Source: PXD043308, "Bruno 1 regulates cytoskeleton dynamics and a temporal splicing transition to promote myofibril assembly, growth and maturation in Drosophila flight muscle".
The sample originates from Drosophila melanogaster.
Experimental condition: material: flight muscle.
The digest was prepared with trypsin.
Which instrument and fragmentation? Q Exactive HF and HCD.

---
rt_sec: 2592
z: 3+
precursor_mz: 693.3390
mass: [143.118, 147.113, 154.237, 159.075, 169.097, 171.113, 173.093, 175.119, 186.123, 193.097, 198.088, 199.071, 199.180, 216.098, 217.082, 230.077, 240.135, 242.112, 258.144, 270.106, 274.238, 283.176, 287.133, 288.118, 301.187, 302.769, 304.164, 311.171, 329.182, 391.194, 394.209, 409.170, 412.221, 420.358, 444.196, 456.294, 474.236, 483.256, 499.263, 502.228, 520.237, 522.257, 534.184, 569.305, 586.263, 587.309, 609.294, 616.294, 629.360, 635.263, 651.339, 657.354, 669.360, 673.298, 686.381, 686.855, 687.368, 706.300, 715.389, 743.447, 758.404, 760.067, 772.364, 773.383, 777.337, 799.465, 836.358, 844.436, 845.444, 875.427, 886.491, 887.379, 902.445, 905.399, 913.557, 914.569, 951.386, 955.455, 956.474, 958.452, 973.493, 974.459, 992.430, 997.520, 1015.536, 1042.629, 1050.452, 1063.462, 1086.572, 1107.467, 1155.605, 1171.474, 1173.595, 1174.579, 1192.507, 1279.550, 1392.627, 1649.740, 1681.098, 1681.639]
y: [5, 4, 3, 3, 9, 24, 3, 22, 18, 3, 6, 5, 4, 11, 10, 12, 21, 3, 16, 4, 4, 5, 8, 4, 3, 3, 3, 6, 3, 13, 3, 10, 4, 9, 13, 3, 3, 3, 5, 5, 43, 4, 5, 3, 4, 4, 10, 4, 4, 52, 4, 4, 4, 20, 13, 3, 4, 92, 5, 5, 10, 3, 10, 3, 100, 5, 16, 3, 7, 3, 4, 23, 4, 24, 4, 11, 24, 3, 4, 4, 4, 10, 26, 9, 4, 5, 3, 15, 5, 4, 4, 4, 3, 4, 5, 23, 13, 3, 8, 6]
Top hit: LGSATAK(+57.02)LSEASQAADESER
Probability: 0.75
Measured neutral mass: 2076.995 Da
Ions assigned:
- y7, 777.337
- y6, 706.300
- y5, 635.263
- y4, 520.237
- y9, 992.430
- y8, 905.399
- b2, 171.113
- y12, 1279.550
- y8-H2O, 887.379
- y1, 175.119
- b3-H2O, 240.135
- b3, 258.144
- y10, 1063.462
- b7, 686.381
- y3, 391.194
- y8-H2O++, 444.196
- y13, 1392.627
- int SQ, 216.098
- int SE, 217.082
- y19-NH3++, 974.459
- b10-H2O, 997.520
- y2-NH3, 287.133
- int SQ-H2O, 198.088
- b4-H2O, 311.171
- y4-H2O, 502.228
- y11, 1192.507
- int SE-H2O, 199.071
- b11, 1086.572
- b8, 799.465
- b10-H2O++, 499.263
- a2, 143.118
- b9, 886.491
- b13++, 651.339
- b7-NH3, 669.360
- b10, 1015.536
- b12-H2O, 1155.605
- b5-H2O, 412.221
- int SEA, 288.118
- b12++, 587.309
- b14++, 686.855
- a4, 301.187
- y16++, 875.427
- y2, 304.164
- b12, 1173.595
- int AT, 173.093
- b4, 329.182
- int SA, 159.075
- b6-H2O, 483.256